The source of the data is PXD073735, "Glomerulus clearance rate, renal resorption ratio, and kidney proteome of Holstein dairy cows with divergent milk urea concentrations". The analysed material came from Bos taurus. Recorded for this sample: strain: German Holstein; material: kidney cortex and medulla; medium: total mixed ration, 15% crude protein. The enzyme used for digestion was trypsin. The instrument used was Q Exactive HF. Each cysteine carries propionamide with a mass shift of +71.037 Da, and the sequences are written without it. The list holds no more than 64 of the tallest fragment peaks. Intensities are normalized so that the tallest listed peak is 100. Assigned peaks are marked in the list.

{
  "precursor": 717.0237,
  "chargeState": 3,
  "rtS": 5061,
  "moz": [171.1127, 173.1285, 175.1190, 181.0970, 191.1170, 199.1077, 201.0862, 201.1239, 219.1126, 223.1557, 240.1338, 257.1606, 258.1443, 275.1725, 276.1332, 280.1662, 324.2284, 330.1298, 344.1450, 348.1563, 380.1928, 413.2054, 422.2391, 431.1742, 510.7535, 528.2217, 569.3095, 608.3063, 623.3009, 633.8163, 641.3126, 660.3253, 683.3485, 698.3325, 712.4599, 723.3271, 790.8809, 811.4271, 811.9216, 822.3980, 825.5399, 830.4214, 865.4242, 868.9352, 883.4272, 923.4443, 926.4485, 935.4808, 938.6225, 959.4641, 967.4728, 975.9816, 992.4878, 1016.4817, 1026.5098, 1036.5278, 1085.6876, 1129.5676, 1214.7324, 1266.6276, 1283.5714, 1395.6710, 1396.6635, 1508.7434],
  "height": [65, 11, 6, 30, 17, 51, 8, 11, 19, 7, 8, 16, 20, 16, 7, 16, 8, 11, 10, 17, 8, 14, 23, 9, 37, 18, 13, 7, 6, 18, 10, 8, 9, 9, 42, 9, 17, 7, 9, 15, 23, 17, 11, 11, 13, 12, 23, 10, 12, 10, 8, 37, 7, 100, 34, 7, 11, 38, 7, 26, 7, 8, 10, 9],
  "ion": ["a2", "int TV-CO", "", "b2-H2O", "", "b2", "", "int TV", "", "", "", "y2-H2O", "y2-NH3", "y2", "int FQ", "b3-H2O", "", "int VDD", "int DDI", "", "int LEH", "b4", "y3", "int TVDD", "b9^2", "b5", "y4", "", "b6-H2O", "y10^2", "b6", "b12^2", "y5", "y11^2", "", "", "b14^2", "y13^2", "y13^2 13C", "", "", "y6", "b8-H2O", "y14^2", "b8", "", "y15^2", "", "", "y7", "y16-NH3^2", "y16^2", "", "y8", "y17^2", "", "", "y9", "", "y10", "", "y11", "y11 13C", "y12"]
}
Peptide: PTVDDILEHIGEFNFFQK - high, 99%
Modified residues: none | Theoretical neutral mass: 2148.0528 Da | Precursor mass error: -1.6 ppm | From protein: Solute carrier family 22 member 2 (SLC22A2, E1BHW6) | Protein positions: 2-19 | Measured neutral mass: 2148.049 Da | Order taken from the database: Q17-K18